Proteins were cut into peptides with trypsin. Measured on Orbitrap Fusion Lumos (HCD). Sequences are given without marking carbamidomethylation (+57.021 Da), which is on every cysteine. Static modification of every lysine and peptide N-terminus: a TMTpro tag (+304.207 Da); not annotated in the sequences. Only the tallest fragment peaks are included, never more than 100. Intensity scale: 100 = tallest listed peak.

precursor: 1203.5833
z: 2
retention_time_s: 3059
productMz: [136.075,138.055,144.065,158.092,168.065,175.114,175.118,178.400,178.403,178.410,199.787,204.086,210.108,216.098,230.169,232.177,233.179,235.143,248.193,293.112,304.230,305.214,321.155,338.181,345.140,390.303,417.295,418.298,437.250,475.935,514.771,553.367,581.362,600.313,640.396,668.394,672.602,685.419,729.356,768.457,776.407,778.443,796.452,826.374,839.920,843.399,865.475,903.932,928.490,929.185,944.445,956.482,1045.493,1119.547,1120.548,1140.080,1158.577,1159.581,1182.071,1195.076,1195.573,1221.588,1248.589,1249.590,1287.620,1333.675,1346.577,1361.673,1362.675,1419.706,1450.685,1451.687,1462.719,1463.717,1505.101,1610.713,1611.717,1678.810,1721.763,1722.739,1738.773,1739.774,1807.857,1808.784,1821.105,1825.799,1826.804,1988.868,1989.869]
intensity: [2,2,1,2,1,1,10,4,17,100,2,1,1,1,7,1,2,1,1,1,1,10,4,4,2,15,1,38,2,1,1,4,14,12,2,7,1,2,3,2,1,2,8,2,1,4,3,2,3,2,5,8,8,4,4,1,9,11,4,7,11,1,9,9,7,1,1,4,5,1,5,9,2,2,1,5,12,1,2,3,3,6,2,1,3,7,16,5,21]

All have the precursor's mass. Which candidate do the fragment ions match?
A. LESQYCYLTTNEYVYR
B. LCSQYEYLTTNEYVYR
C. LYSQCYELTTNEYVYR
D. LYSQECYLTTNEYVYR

Best fit: C
How many b and y ions match? 14 for A, 16 for B, 24 for C and 20 for D.

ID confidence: 99%
Annotated peaks: 136.08 is imm Y, 158.09 is y1-NH3, 175.12 is y1, 216.10 is int. SQ, 293.11 is int. YE, 305.21 is intact tag, 321.16 is y2-NH3, 338.18 is y2, 345.14 is int. TNE, 390.30 is a1, 418.30 is b1, 437.25 is y3, 553.37 is a2, 581.36 is b2, 600.31 is y4, 640.40 is a3, 668.39 is b3, 729.36 is y5, 768.46 is a4, 778.44 is b4-H2O, 796.45 is b4, 826.37 is y6-NH3, 843.40 is y6, 928.49 is a5, 944.45 is y7, 956.48 is b5, 1045.49 is y8, 1119.55 is b6, 1120.55 is b6+i, 1158.58 is y9, 1159.58 is y9+i, 1195.08 is precursor-NH3^2, 1195.57 is precursor-NH3^2+i, 1248.59 is b7, 1249.59 is b7+i, 1287.62 is y10, 1333.68 is a8, 1361.67 is b8, 1362.68 is b8+i, 1450.69 is y11, 1451.69 is y11+i, 1462.72 is b9, 1463.72 is b9+i, 1610.71 is y12, 1738.77 is y13, 1808.78 is y14-NH3, 1825.80 is y14, 1988.87 is y15